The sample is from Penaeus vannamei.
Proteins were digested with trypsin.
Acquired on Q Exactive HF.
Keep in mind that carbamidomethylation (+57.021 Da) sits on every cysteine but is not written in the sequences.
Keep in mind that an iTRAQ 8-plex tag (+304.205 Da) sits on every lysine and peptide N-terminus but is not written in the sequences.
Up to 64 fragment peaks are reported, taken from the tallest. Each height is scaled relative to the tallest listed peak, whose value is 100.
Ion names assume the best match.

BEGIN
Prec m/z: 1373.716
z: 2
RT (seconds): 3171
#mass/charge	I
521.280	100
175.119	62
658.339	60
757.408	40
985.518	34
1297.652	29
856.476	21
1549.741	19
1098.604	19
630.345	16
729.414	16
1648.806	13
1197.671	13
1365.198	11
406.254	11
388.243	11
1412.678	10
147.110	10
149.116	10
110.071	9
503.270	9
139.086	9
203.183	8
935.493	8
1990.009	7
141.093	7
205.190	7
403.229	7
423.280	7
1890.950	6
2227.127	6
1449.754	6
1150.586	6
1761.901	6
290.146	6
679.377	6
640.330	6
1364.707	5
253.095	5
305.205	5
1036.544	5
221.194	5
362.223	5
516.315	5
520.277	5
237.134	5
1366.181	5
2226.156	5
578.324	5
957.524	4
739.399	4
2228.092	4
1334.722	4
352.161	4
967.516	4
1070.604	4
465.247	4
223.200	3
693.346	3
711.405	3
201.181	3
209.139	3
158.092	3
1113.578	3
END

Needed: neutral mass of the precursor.
By the relation M = (m/z − 1.00728) × 2, M is 2745.417 Da.

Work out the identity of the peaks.
y1: 175.119
y2: 290.146
y3: 403.229
y4: 516.315
y5: 679.377
y8: 935.493
y9: 1036.544
y10: 1150.586
y11: 1297.652
y12: 1412.678
y13: 1549.741
y14: 1648.806
y15: 1761.901
y16: 1890.950
y17: 1990.009
y19: 2226.156
y19^2: 1113.578
b1: 406.254
b2: 521.280
b3: 658.339
b4: 757.408
b5: 856.476
b6: 985.518
b7: 1098.604
b8: 1197.671
b9: 1334.722
b10: 1449.754
y1-17: 158.092
b2-18: 503.270
b3-18: 640.330
b4-18: 739.399
b6-18: 967.516
a3: 630.345
a4: 729.414
a6: 957.524
parent-18^2: 1364.707
parent-17^2: 1365.198
int. HV-28: 209.139
int. HV: 237.134
int. DH: 253.095
int. DHV: 352.161
int. HVVE: 465.247
H immonium: 110.071

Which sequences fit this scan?
TDHVVEIVHDFNTGAQYIIDR (near certain)

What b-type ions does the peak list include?
b1, b2, b3, b4, b5, b6, b7, b8, b9 and b10.

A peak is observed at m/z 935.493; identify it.
m/z 935.493 corresponds to y8, i.e. the last 8 residues (GAQYIIDR), charge 1+.

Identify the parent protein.
Apple domain-containing protein (C7M84_019268, A0A423SF89), residues 245 to 265.

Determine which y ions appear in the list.
y1, y2, y3, y4, y5, y8, y9, y10, y11, y12, y13, y14, y15, y16, y17 and y19.